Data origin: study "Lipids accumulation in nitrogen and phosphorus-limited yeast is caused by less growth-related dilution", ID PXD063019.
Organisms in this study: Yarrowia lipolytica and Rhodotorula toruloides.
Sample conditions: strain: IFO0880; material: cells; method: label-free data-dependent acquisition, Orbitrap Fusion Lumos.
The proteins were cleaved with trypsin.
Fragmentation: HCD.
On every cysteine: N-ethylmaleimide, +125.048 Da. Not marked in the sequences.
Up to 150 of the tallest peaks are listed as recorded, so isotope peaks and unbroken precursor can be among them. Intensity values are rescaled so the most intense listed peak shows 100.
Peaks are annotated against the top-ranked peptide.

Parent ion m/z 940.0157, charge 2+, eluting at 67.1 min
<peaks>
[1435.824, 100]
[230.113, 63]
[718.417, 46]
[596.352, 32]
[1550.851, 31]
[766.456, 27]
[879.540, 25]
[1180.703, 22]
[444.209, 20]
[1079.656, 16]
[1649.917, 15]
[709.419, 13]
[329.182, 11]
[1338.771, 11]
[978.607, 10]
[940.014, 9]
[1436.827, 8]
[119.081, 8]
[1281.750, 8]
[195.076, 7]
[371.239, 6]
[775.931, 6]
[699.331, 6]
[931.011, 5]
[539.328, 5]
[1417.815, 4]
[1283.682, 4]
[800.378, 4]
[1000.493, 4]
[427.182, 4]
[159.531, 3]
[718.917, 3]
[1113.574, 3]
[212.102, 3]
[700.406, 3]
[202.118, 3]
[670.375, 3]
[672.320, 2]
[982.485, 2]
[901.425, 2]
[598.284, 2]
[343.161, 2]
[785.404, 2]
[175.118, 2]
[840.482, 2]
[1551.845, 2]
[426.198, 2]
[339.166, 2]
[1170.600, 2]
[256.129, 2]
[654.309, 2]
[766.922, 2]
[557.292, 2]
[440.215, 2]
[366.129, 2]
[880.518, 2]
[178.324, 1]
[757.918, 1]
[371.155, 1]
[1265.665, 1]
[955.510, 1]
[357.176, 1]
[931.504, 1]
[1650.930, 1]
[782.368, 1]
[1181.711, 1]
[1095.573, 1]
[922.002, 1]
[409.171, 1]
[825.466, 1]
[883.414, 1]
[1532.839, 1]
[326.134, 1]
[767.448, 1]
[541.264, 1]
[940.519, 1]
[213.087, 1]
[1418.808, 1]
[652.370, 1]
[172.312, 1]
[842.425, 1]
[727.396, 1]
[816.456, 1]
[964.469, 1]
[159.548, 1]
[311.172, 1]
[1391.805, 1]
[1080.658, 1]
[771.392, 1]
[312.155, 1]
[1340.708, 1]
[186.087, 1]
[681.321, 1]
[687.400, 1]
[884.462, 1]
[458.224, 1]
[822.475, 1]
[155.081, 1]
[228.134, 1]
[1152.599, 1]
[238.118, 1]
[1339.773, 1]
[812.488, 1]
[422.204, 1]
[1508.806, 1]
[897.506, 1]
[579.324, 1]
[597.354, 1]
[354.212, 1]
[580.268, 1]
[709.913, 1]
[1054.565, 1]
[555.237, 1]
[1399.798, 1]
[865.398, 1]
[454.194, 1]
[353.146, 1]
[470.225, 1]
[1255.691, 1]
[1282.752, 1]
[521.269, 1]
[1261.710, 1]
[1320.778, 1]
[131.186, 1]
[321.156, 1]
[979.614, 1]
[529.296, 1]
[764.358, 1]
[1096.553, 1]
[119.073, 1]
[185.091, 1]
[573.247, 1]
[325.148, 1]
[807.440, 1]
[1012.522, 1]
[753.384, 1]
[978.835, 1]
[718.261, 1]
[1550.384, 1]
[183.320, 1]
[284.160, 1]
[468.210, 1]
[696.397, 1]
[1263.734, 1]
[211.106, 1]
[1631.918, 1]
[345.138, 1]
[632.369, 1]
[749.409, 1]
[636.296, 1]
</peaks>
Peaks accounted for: 155.081 int PG, 175.118 y1, 202.118 a2, 212.102 b2-H2O, 213.087 b2-NH3, 228.134 int QV, 230.113 b2, 238.118 int PGT-H2O, 256.129 int PGT, 311.172 b3-H2O, 312.155 b3-NH3, 329.182 b3, 343.161 int QVD, 354.212 y3-NH3, 357.176 int PGTT, 371.155 int DPGT, 371.239 y3, 426.198 b4-H2O, 427.182 b4-NH3, 440.215 int QVDP, 444.209 b4, 458.224 int PGTTT, 539.328 y5, 541.264 b5, 557.292 int PGTTTV, 579.324 y6-NH3, 580.268 b6-H2O, 596.352 y6, 597.354 y6+i, 598.284 b6, 632.369 y13-H2O²⁺, 681.321 b7-H2O, 699.331 b7, 718.417 y15²⁺, 718.917 y15²⁺+i, 766.456 y8, 766.922 y16-H2O²⁺, 775.931 y16²⁺, 782.368 b8-H2O, 800.378 b8, 816.456 y17-H2O²⁺, 825.466 y17²⁺, 879.540 y9, 883.414 b9-H2O, 901.425 b9, 931.011 precursor-H2O²⁺, 940.014 precursor²⁺, 940.519 precursor²⁺+i, 978.607 y10, 979.614 y10+i, 982.485 b10-H2O, 1000.493 b10, 1079.656 y11, 1080.658 y11+i, 1095.573 b11-H2O, 1096.553 b11-NH3, 1113.574 b11, 1170.600 b12, 1180.703 y12, 1181.711 y12+i, 1255.691 a13, 1263.734 y13-H2O, 1265.665 b13-H2O, 1281.750 y13, 1282.752 y13+i, 1283.682 b13, 1338.771 y14, 1339.773 y14+i, 1340.708 b14, 1417.815 y15-H2O, 1418.808 y15-H2O+i, 1435.824 y15, 1436.827 y15+i, 1508.806 b16, 1532.839 y16-H2O, 1550.851 y16, 1551.845 y16+i, 1631.918 y17-H2O, 1649.917 y17, 1650.930 y17+i
Interpretation: TQVDPGTTTVLGIGPAPVR
Confidence: 0.99
Elemental formula: C82H139N23O27
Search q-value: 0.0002
Measured neutral mass: 1878.017 Da
Stretches of unproven order: T1-Q2, P15-A16, P17-V18